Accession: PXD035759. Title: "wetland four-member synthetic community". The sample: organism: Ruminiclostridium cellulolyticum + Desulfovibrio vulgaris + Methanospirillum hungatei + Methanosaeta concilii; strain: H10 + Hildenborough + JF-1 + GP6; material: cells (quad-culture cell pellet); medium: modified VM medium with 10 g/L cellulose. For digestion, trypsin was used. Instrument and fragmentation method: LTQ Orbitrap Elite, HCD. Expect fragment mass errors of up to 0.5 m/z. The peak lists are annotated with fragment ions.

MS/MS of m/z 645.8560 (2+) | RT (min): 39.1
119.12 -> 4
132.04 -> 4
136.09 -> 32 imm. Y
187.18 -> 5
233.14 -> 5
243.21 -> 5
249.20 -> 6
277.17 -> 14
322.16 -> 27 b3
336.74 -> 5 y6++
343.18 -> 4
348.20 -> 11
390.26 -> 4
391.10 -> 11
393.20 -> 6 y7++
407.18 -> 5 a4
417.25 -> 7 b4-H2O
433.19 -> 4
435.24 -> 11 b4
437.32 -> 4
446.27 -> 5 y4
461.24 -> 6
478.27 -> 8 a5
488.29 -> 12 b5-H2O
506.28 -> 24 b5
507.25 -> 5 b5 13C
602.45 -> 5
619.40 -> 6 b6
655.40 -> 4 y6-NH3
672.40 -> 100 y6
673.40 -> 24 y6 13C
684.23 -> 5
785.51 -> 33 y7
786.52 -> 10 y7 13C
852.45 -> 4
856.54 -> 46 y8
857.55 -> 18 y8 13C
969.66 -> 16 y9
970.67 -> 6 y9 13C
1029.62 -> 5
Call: SAYLAIPESIAR - near certain, 99%
PTMs: none | Calculated monoisotopic mass: 1289.6980 Da | Error: -0.4 ppm | Matched intensity: 79% | Protein: Type II secretion system protein E (Ccel_2414, B8I5K8) | Precursor neutral mass: 1289.697 Da